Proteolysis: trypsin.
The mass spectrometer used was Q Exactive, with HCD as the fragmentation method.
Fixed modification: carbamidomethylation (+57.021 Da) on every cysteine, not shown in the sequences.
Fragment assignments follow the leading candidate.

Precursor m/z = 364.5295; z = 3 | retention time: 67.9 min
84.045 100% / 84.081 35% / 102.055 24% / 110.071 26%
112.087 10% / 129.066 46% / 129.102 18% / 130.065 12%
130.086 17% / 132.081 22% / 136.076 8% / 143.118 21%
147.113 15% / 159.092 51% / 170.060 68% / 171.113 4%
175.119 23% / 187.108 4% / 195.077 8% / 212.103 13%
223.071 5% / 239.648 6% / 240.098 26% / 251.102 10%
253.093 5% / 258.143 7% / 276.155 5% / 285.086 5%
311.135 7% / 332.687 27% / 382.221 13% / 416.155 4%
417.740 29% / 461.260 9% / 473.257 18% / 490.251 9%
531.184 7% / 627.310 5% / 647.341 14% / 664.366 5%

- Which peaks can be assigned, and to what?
  84.05 imm. E-H2O
102.06 a(1)
112.09 imm. R-NH3
159.09 imm. W
175.12 y(1)
239.65 y(3)++
240.10 b(2)-H2O
311.14 b(3)-H2O
332.69 y(4)++
382.22 y(5)++
417.74 y(6)++
461.26 y(3)-NH3
473.26 y(7)-NH3++
647.34 y(4)-NH3
664.37 y(4)

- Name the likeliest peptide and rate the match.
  {"EQAVWFRR": "firm"}

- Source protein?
  Dead/DEAH box helicase-like protein (LtaPh_0908600, A0A640KF27, Leishmania tarentolae), residues 706 to 713; it is shared, with other genes numbering 5.

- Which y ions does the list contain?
  y1, y3, y4, y5 and y6.

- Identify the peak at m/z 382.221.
  You are looking at y(5)++ at m/z 382.221, which corresponds to the last 5 residues (VWFRR), charge 2+.

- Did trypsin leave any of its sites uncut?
  After R7; 1 in total.